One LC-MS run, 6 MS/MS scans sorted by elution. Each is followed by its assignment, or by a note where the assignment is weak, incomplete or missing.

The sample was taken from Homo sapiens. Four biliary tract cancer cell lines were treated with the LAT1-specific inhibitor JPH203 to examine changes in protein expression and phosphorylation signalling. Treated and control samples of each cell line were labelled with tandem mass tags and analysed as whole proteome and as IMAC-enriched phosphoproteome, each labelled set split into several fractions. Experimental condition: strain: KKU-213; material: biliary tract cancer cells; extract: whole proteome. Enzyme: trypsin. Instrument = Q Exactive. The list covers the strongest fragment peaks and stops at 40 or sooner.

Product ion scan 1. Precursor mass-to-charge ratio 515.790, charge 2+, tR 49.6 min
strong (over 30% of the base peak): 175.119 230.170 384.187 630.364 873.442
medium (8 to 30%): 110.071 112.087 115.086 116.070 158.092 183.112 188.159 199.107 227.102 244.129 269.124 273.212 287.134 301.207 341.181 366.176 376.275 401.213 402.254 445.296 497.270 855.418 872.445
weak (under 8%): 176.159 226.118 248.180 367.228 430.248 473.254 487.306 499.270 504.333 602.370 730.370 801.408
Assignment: (+229.16)-ATDLPER - 90%
Modified residues: a TMT 6/10/11-plex tag on the N-terminus | Elemental formula: C41[13C]4H76N11[15N]O15 | Order taken from the database: D3-L4, P5-E6
Matched peaks: y1 +R = 175.12, y3 +PE = 401.21, y6 +TDL = 730.37, b1 +(+229.16)-A = 301.21, b2 +T = 402.25, b4 +DL = 630.36, y1-NH3 = 158.09, y2-NH3 = 287.13, y3-NH3 = 384.19, y4-NH3 = 497.27, b3-H2O = 499.27, a1 = 273.21, a4 = 602.37, int PE-CO = 199.11, int PE = 227.10, imm R-NH3 = 112.09, whole tag = 230.17

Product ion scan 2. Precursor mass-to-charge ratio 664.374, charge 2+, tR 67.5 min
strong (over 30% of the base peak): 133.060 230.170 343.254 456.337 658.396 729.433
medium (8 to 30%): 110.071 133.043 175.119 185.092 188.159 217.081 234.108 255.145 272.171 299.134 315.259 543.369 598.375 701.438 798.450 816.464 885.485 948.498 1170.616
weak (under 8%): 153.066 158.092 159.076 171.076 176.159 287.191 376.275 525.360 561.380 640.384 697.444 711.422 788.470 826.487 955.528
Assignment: (+229.16)-GPLTVEETPR - 90%
Modified residues: a TMT 6/10/11-plex tag on the N-terminus | Elemental formula: C55[13C]4H99N14[15N]O19 | Order taken from the database: P2-T4
Matched peaks: y1 +R = 175.12, y2 +P = 272.17, b1 +(+229.16)-G = 287.19, b4 +PLT = 598.38, b5 +V = 697.44, b6 +E = 826.49, b7 +E = 955.53, y1-NH3 = 158.09, y2-NH3 = 255.15, whole tag = 230.17

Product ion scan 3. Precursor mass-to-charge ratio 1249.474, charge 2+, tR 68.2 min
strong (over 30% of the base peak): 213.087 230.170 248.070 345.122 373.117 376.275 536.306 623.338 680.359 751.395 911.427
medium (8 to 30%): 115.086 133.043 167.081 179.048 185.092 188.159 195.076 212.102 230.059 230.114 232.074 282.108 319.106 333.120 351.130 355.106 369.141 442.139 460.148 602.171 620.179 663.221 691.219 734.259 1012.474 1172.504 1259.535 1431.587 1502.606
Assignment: (+42.01)-M(+15.99)DPNC(+57.02)SC(+57.02)ATGGSC(+57.02)TC(+57.02)TGSC(+57.02)K(+229.16) - 60%
Matched peaks: y1 +K(+229.16) = 376.28, y2 +C(+57.02) = 536.31, y3 +S = 623.34, y4 +G = 680.36, int ATG-H2O = 212.10, int ATG = 230.11, int SC(+57.02)A = 319.11, imm C(cam) = 133.04, whole tag = 230.17

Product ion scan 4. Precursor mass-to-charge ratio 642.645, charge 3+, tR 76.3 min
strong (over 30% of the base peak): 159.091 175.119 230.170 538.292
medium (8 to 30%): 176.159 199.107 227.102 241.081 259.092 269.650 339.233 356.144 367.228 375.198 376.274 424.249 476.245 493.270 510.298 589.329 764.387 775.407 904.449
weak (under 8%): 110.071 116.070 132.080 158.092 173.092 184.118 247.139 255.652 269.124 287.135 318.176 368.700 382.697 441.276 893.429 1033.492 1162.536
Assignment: (+229.16)-HGNPEEEEWLTAER - 99%
Modified residues: a TMT 6/10/11-plex tag on the N-terminus | Elemental formula: C80[13C]4H125N22[15N]O29 | Order taken from the database: A12-E13
Matched peaks: y1 +R = 175.12, y3 +AE = 375.20, y4 +T = 476.25, y5 +L = 589.33, y6 +W = 775.41, y7 +E = 904.45, y8 +E = 1033.49, y9 +E = 1162.54, b1 +(+229.16)-H = 367.23, b1(2+) = 184.12, b2 +G = 424.25, b3 +N = 538.29, b3(2+) = 269.65, b4(2+) +P = 318.18, b5 +E = 764.39, b5(2+) = 382.70, b6 +E = 893.43, y1-NH3 = 158.09, y2-NH3 = 287.14, a1 = 339.23, a3 = 510.30, int TA = 173.09, int PE-CO = 199.11, int PE = 227.10, int EE-H2O = 241.08, int EE = 259.09, int GNP = 269.12, int PEE = 356.14, imm H = 110.07, imm W = 159.09, whole tag = 230.17

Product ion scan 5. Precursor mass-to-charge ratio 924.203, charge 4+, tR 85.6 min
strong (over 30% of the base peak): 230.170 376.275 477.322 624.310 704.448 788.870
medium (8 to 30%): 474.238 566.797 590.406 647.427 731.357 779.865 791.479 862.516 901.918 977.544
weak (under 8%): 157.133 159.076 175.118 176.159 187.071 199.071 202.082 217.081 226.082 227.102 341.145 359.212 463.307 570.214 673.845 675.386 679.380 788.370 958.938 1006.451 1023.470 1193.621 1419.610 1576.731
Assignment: (+229.16)-EDEK(+229.16)GDDVDDPENQNSALADTDASGGLTK(+229.16) - 99%
Modified residues: a TMT 6/10/11-plex tag on the N-terminus, a TMT 6/10/11-plex tag on K4 and a TMT 6/10/11-plex tag on K29 | Elemental formula: C143[13C]12H248N37[15N]3O63 | Order taken from the database: E3-D6, P11-E12, Q14-A19, D20-T21
Matched peaks: y1 +K(+229.16) = 376.28, y2 +T = 477.32, y3 +L = 590.41, y4 +G = 647.43, y5 +G = 704.45, y6 +S = 791.48, y7 +A = 862.52, y8 +D = 977.54, y10 +DT = 1193.62, b1 +(+229.16)-E = 359.21, b2 +D = 474.24, b6(2+) = 566.80, b7(2+) +D = 624.31, b8(2+) +V = 673.85, b9(2+) +D = 731.36, b10 +D = 1576.73, b10(2+) = 788.87, b12(2+) +PE = 901.92, b13(2+) +N = 958.94, b10-H2O(2+) = 779.87, int SA = 159.08, int AD = 187.07, int DT-H2O = 199.07, int NS = 202.08, int DT = 217.08, int PE = 227.10, int PEN = 341.15, whole tag = 230.17

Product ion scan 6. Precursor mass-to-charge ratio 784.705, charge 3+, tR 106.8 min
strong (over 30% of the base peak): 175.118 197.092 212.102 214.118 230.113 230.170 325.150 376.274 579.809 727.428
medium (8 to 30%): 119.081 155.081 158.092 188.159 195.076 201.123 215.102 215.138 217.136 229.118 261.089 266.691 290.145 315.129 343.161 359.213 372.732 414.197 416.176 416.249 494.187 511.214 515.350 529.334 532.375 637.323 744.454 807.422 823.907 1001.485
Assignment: (+42.01)-ATQADLMELDMAM(+15.99)EPDRK(+229.16) - 50%; or (+42.01)-ATQADLMELDM(+15.99)AMEPDRK(+229.16) - 25%; or (+42.01)-ATQADLM(+15.99)ELDMAMEPDRK(+229.16) - 15%
Too few site-determining ions to place the modification firmly.
Matched peaks, assuming the first: y1 +K(+229.16) = 376.27, y2 +R = 532.38, y2(2+) = 266.69, y4 +PD = 744.45, y4(2+) = 372.73, b2 +(+42.01)-AT = 215.10, b3 +Q = 343.16, b4 +A = 414.20, y2-NH3 = 515.35, y4-NH3 = 727.43, b2-H2O = 197.09, b3-H2O = 325.15, b5-H2O = 511.21, int QAD = 315.13, int TQAD = 416.18, whole tag = 230.17